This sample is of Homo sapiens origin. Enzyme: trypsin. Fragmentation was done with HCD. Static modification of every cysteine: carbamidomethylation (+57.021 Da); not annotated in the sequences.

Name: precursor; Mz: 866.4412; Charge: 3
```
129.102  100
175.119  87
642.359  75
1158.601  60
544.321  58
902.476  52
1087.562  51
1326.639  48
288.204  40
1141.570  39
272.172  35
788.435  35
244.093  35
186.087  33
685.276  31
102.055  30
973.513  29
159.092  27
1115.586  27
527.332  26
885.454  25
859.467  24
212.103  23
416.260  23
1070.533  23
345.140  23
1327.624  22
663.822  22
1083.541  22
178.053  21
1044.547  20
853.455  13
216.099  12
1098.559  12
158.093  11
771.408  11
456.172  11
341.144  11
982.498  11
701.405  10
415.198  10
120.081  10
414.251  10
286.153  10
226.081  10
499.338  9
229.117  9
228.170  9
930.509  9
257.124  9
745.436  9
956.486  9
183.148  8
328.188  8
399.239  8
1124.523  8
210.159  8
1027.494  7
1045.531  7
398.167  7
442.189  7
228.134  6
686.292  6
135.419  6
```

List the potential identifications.
KVWLDPNETNEIANANSR[+0.9840]QQIR
Conf.: firm
Other contenders: none in contention

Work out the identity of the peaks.
175.119 is y1; 642.359 is b5; 1158.601 is y10; 544.321 is y4; 902.476 is y7; 1087.562 is y9; 1326.639 is b11; 288.204 is y2; 1141.570 is y10-NH3; 788.435 is y6; 244.093 is internal NE; 186.087 is internal AN; 685.276 is internal PNETNE; 102.055 is immonium E; 973.513 is y8; 159.092 is immonium W; 527.332 is b4; 885.454 is y7-NH3; 212.103 is internal PN; 416.260 is y3; 1070.533 is y9-NH3; 345.140 is internal NET; 663.822 is b11^2; 1083.541 is b9; 853.455 is b7; 216.099 is internal TN; 158.093 is y1-NH3; 771.408 is y6-NH3; 456.172 is internal DPNE; 341.144 is internal PNE; 982.498 is b8; 701.405 is y5; 415.198 is internal WLD; 414.251 is b3; 286.153 is internal VW; 226.081 is internal NE-H2O; 499.338 is a4; 229.117 is internal LD; 228.170 is b2; 257.124 is internal QQ; 956.486 is y8-NH3; 399.239 is y3-NH3; 210.159 is b2-H2O; 1027.494 is b18^2; 442.189 is internal PNET

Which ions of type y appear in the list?
y1, y2, y3, y4, y5, y6, y7, y8, y9 and y10.

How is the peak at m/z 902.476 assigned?
The peak at m/z 902.476 is assigned to y7, which represents the last 7 residues (NSRQQIR), charge 1+.

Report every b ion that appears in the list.
b2, b3, b4, b5, b7, b8, b9, b11 and b18.

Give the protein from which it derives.
Large ribosomal subunit protein eL19 (RPL19, P84098), residues 21 to 42.